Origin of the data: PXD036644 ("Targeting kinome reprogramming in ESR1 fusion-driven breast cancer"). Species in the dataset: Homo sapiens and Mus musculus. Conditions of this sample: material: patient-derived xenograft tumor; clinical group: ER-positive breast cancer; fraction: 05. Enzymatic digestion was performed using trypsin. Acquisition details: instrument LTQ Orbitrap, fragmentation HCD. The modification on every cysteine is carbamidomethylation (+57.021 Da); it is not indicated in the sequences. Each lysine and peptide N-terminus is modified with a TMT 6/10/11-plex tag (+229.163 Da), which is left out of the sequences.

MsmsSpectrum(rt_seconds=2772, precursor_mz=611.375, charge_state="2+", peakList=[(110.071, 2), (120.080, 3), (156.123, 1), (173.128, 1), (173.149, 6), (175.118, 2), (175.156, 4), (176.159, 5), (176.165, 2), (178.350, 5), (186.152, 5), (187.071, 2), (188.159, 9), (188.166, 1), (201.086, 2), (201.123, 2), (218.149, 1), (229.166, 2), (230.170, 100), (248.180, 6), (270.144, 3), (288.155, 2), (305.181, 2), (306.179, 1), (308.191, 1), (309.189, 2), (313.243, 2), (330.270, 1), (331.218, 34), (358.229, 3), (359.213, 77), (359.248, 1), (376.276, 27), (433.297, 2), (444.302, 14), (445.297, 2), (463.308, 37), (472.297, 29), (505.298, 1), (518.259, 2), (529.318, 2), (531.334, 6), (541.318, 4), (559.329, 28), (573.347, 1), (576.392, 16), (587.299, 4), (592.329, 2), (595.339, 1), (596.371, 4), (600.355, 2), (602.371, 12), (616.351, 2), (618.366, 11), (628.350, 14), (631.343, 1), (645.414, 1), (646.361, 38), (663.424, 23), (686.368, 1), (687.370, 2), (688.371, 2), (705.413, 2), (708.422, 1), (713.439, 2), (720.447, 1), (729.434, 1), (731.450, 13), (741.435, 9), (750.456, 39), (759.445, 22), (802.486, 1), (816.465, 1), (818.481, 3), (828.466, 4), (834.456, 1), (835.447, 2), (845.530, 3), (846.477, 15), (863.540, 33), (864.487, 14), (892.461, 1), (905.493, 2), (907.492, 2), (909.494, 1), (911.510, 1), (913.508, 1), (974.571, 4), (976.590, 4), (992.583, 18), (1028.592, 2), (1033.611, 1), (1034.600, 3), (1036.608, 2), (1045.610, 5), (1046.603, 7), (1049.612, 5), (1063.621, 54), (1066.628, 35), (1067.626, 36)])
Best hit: EISSLSK
Estimated probability: 0.50
Also possible: ELSSLSK 0.50
Interpreted peaks, assuming the first: 230.17 [tag ion], 359.21 [b1], 750.46 [y5], 646.36 [b4], 463.31 [y2], 331.22 [a1], 863.54 [y6], 472.30 [b2], 559.33 [b3], 376.28 [y1], 663.42 [y4], 759.45 [b5], 576.39 [y3], 846.48 [b6], 628.35 [b4-H2O], 444.30 [a2], 731.45 [a5], 602.37 [prec-H2O²⁺], 618.37 [a4], 741.44 [b5-H2O], 531.33 [a3], 828.47 [b6-H2O], 541.32 [b3-H2O], 270.14 [int. ISS-H2O], 818.48 [a6], 845.53 [y6-H2O], 445.30 [y2-H2O], 288.16 [int. ISS], 201.12 [int. IS], 359.25 [y1-NH3], 645.41 [y4-H2O], 173.13 [int. IS-CO]